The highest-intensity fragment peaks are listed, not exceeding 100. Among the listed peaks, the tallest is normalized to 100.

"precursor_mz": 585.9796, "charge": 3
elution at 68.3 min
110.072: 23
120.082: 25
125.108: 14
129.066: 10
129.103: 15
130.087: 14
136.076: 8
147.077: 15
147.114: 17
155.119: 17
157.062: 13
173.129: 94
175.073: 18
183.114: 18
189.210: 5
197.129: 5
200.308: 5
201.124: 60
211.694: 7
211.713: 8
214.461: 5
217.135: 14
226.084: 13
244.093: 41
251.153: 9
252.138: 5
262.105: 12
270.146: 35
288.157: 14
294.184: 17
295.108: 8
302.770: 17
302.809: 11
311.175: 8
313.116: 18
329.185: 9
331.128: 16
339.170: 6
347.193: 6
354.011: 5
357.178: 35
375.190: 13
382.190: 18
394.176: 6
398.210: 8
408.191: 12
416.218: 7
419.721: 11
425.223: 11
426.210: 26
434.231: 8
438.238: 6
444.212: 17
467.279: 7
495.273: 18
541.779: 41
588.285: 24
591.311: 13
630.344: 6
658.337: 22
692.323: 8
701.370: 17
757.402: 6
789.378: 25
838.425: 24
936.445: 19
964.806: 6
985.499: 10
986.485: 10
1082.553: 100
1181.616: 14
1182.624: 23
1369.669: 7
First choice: LSSSSIVPFHLYMFK
Estimated probability: 99%
PTMs: none; Molecular formula: C84H126N18O21S; Bond coverage: 12 of 14; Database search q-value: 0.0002; Source protein: Teneurin transmembrane protein 4 (Tenm4, A0ABK0LJN5); Position in protein: 2534-2548; Organism: Rattus norvegicus; Neutral mass: 1754.917 Da
Peak assignments: 1082.553 = y8, 173.129 = a2, 201.124 = b2, 541.779 = y8 2+, 244.093 = SSS-H2O internal, 357.178 = b4-H2O, 270.146 = b3-H2O, 789.378 = PFHLYM internal, 120.082 = imm F, 588.285 = y4, 838.425 = y6, 110.072 = imm H, 658.337 = PFHLY internal, 495.273 = PFHL internal, 175.073 = SS internal, 382.190 = PFH internal, 183.114 = b2-H2O, 294.184 = y2, 444.212 = b5-H2O, 147.114 = y1, 701.370 = y5, 147.077 = SS-CO internal, 129.103 = y1-H2O, 1181.616 = y9, 288.157 = b3, 130.087 = y1-NH3, 591.311 = y9 2+, 157.062 = SS-H2O internal, 375.190 = b4, 262.105 = SSS internal, 408.191 = y3-NH3, 419.721 = y6 2+, 425.223 = y3, 985.499 = y7, 251.153 = HL internal, 136.076 = imm Y, 347.193 = a4, 197.129 = VP internal

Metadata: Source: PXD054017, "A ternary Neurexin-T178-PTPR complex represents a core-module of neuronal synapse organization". The study's record names Mus musculus and Rattus norvegicus. Digest: trypsin. The technique used to fragment the peptides was HCD.